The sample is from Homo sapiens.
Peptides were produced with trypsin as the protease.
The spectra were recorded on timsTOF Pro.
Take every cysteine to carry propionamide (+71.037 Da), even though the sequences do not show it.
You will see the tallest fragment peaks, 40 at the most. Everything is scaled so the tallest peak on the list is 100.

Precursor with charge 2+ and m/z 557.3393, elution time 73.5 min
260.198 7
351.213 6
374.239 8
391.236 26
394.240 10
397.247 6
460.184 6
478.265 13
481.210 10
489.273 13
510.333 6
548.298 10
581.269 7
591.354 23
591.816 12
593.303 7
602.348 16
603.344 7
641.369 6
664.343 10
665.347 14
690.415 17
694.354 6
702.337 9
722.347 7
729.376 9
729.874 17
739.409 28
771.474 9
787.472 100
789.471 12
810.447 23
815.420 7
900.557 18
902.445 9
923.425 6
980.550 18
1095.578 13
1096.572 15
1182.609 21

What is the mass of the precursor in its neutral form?
That works out to 1112.664 Da: (m/z − 1.00728) × 2.

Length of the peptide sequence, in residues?
The peptide has 10 residues.

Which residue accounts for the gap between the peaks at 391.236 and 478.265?
Subtraction gives 87.029, which matches the residue mass of serine (S) (87.032).

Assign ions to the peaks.
391.236 is y3 +PFK, 478.265 is y4 +S, 591.354 is y5 +I, 690.415 is y6 +V, 787.472 is y7 +P, 394.240 is y7^2+, 900.557 is y8 +L, 397.247 is internal-PVIS, 641.369 is internal-PVISPF

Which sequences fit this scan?
VNLPVISPFK, 99%

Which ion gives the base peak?
It is y7 at m/z 787.472: the last 7 residues (PVISPFK), charge 1+.

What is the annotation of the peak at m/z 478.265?
The ion observed at m/z 478.265 is y4. It represents the last 4 residues (SPFK), charge 1+.